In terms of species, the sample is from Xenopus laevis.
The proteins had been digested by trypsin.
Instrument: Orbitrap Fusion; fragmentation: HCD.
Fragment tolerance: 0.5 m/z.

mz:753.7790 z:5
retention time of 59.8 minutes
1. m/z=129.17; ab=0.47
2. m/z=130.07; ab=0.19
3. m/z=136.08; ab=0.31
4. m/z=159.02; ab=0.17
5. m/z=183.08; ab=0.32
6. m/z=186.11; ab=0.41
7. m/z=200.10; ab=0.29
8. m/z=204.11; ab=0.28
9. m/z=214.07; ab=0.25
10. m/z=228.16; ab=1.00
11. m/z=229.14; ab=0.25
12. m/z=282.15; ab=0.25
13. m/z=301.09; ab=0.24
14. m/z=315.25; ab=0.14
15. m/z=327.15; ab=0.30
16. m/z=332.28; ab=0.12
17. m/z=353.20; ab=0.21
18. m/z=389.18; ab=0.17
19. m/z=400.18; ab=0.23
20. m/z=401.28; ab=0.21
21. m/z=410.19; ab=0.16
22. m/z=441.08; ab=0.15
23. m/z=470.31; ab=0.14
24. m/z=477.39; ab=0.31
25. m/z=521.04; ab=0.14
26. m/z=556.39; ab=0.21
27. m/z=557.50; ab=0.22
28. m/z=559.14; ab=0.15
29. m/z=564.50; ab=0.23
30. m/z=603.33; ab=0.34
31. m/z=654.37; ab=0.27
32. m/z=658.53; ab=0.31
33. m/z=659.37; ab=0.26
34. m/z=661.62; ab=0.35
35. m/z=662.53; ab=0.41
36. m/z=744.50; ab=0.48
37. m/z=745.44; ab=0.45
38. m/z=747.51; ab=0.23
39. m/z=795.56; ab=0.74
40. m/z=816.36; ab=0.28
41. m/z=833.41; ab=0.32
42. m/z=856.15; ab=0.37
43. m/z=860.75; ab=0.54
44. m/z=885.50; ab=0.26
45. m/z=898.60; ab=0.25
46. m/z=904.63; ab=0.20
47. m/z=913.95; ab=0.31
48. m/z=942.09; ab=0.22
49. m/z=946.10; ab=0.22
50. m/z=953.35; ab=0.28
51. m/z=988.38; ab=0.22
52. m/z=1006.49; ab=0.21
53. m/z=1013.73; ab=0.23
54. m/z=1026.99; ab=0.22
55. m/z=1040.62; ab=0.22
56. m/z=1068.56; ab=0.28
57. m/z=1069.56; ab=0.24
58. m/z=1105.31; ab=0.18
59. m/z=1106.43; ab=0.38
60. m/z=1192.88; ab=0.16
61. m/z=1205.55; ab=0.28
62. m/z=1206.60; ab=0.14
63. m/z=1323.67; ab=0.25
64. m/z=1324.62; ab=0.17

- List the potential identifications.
  LNVASDDVKNVIIWGNHSSTQYPDASHASVNLQGK (prob. 0.99)

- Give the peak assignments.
  129.17	y1-H2O
136.08	immonium Y
159.02	immonium W
186.11	y2-H2O
200.10	a2
204.11	y2
228.16	b2
327.15	b3
332.28	y3
477.39	y9²⁺
521.04	y10²⁺
556.39	y11²⁺
658.53	y6
662.53	y13²⁺
745.44	y7
795.56	y22³⁺
816.36	y8
833.41	y23³⁺
885.50	b24³⁺
942.09	y26³⁺
953.35	y9
1040.62	y10
1192.88	y22²⁺
1323.67	y13
1324.62	y13 isotope

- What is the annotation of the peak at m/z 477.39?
  m/z 477.39 is identified as y9²⁺, representing the last 9 residues (HASVNLQGK), charge 2+.

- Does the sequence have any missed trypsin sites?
  It contains 1, located after K9.